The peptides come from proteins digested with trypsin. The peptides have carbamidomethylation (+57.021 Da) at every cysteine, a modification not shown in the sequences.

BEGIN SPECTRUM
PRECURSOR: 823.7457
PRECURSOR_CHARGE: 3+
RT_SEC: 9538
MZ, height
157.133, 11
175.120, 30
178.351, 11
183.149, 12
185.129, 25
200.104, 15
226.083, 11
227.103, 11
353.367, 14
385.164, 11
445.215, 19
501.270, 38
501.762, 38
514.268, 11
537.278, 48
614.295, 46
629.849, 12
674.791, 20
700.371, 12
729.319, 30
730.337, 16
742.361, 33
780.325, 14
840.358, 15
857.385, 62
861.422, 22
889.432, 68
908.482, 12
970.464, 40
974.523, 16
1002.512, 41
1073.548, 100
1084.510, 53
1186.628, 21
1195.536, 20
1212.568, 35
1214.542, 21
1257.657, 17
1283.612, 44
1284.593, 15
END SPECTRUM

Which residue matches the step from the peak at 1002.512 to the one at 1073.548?
It works out to 71.036, which fits alanine (A) (residue mass 71.037).

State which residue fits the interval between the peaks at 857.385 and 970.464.
The residue matching the gap of 113.079 is leucine or isoleucine (L/I), residue mass 113.084.

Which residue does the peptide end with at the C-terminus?
Residue: arginine (R).

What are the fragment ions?
  175.120 y1
  614.295 y4
  729.319 y5
  857.385 y6
  970.464 y7
  1084.510 y8
  1212.568 y9
  1283.612 y10
  514.268 b4
  742.361 b6
  889.432 b7
  445.215 b7^2
  1002.512 b8
  501.762 b8^2
  1073.548 b9
  537.278 b9^2
  1186.628 b10
  1257.657 b11
  840.358 y6-NH3
  1195.536 y9-NH3
  157.133 int LA-CO
  185.129 int LA
  200.104 int AQ
  227.103 int EP

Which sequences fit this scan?
1) LRDEPMFLALAQNIQDYFER, 99%

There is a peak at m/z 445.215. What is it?
m/z 445.215 represents b7^2, namely the first 7 residues (LRDEPMF), charge 2+.